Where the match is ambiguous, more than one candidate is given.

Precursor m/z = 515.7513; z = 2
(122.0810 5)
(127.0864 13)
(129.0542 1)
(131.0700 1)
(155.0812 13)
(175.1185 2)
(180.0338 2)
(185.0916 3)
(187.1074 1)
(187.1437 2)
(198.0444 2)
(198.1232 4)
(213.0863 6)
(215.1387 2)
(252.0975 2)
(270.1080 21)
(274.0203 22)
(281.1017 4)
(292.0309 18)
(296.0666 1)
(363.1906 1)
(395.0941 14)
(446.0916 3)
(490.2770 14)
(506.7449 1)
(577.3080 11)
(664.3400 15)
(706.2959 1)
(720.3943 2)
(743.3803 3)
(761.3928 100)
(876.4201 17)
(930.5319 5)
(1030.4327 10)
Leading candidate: GPDPSSPAFR
Probability correct: 99%
Calculated mass: 1029.4880 Da; Precursor mass error: +0.1 ppm; Share of listed intensity explained: 68%; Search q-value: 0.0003; Protein match: Thrombospondin-1 (THBS1, P07996); Location: 51-60; Neutral mass: 1029.488 Da; Order not shown by the fragments: G1-P2, P7-F9
Matched peaks:
a2 127.0864
b2 155.0812
y1 175.1185
int PS 185.0916
int PD 213.0863
b3-H2O 252.0975
b3 270.1080
y4 490.2770
parent-H2O++ 506.7449
y5 577.3080
y6 664.3400
y7-H2O 743.3803
y7 761.3928
y8 876.4201

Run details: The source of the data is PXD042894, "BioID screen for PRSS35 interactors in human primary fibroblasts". Origin (species): Homo sapiens. The digestion used trypsin. Recorded on Q Exactive HF.